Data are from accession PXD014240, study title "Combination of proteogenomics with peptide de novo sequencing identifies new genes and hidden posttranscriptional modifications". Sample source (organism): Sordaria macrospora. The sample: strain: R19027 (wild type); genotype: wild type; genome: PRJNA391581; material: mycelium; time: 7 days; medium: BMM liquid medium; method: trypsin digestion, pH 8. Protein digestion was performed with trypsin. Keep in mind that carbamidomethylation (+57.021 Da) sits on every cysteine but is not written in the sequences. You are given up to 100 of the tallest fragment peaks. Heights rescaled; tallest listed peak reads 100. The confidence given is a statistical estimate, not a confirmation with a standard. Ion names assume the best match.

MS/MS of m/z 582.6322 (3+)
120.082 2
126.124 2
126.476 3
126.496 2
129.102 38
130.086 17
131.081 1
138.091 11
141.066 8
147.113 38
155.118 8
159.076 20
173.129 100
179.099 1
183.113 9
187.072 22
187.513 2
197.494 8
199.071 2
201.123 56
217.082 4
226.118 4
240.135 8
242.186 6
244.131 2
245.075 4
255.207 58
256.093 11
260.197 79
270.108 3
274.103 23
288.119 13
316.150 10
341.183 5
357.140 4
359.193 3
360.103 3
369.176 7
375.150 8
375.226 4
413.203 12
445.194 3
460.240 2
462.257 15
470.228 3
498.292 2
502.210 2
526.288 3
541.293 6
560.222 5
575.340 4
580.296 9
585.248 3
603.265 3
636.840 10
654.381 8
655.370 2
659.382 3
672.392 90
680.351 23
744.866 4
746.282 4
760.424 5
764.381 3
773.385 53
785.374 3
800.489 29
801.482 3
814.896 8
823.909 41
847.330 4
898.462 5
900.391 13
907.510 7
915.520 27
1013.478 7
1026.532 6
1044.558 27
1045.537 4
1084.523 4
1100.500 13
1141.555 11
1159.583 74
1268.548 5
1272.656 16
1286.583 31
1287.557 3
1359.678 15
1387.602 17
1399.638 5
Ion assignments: 129.10 (y1-H2O) | 130.09 (y1-NH3) | 131.08 (TG-CO internal) | 141.07 (TG-H2O internal) | 147.11 (y1) | 159.08 (TG internal) | 173.13 (a2) | 183.11 (b2-H2O) | 187.07 (GE internal) | 199.07 (ES-H2O internal) | 201.12 (b2) | 217.08 (ES internal) | 240.14 (b3-H2O) | 242.19 (y2-H2O) | 244.13 (DK internal) | 245.08 (DE internal) | 256.09 (GES-H2O internal) | 260.20 (y2) | 270.11 (TGE-H2O internal) | 274.10 (GES internal) | 288.12 (TGE internal) | 316.15 (SLD internal) | 341.18 (DKP internal) | 360.10 (DED internal) | 369.18 (b4-H2O) | 375.15 (TGES internal) | 375.23 (y3) | 413.20 (PLSD internal) | 445.19 (ESLD internal) | 462.26 (y4) | 470.23 (EDKP internal) | 526.29 (PLSDL internal) | 575.34 (y5) | 580.30 (y10++) | 636.84 (y11++) | 654.38 (y6-H2O) | 655.37 (y6-NH3) | 672.39 (y6) | 680.35 (y12++) | 764.38 (y14-H2O++) | 773.39 (y14++) | 800.49 (y7) | 814.90 (y15-H2O++) | 823.91 (y15++) | 915.52 (y8) | 1044.56 (y9) | 1159.58 (y10) | 1272.66 (y11)
ID: VTGESLDEDKPLSDLK
Match probability: 0.99
Explained intensity: 76%
Cleavages seen: 14 of 15
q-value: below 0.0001